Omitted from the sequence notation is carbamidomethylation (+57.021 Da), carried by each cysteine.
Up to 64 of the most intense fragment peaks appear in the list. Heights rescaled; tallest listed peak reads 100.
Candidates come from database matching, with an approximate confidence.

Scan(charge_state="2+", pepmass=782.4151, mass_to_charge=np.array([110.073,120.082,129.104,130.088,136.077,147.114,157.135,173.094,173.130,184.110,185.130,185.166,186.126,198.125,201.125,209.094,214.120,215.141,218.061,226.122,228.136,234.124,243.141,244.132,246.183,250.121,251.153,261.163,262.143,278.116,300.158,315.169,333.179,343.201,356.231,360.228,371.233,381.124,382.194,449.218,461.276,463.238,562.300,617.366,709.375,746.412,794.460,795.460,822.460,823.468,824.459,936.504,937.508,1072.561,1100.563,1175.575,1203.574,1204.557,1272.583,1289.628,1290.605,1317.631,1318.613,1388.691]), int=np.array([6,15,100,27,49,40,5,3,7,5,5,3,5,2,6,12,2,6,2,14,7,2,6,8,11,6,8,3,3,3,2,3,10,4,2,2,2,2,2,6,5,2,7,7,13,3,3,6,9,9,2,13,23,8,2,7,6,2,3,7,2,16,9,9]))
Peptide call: unidentified

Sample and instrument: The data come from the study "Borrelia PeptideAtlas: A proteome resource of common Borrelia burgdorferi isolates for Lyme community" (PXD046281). Sample: Borreliella burgdorferi.